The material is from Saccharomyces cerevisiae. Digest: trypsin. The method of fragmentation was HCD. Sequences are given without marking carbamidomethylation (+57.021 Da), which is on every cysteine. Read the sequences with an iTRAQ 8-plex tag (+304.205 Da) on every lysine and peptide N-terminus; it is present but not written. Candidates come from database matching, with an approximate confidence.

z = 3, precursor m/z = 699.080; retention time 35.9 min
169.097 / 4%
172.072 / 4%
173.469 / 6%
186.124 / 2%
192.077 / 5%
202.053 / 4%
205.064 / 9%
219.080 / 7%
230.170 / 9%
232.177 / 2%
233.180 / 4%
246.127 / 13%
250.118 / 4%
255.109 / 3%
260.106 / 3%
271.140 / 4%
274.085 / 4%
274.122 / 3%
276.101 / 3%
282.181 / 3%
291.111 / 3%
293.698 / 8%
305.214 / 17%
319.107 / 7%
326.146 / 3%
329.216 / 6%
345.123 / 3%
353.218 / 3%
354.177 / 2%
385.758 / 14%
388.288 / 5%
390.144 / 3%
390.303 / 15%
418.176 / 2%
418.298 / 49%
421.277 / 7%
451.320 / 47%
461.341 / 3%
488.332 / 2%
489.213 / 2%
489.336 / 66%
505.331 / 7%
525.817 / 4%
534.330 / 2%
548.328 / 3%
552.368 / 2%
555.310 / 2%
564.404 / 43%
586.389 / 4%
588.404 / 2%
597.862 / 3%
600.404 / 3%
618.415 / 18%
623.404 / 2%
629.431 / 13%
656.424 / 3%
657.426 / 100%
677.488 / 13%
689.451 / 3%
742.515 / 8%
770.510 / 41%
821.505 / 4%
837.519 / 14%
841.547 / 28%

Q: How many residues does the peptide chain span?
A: The peptide has 14 residues.

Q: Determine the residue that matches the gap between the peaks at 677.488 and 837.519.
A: It works out to 160.031, which fits cysteine (C) with carbamidomethylation (residue mass 160.031).

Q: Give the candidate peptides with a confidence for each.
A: IAPALAM[+15.9949]GNVCILK
Certainty: 99%

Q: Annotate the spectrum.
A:
169.097: AP internal
172.072: GN internal
205.064: M[+15.9949]G internal
219.080: AM[+15.9949] internal
246.127: CI-CO internal
260.106: VC internal
271.140: GNV internal
274.122: CI internal
276.101: AM[+15.9949]G internal
282.181: PAL internal
305.214: cleaved tag
319.107: M[+15.9949]GN internal
353.218: APAL internal
390.144: AM[+15.9949]GN internal
390.303: a1
418.176: M[+15.9949]GNV internal
418.298: b1
451.320: y1
461.341: a2
489.336: b2
525.817: y6^2
564.404: y2
586.389: b3
629.431: a4
657.426: b4
677.488: y3
742.515: a5
770.510: b5
837.519: y4
841.547: b6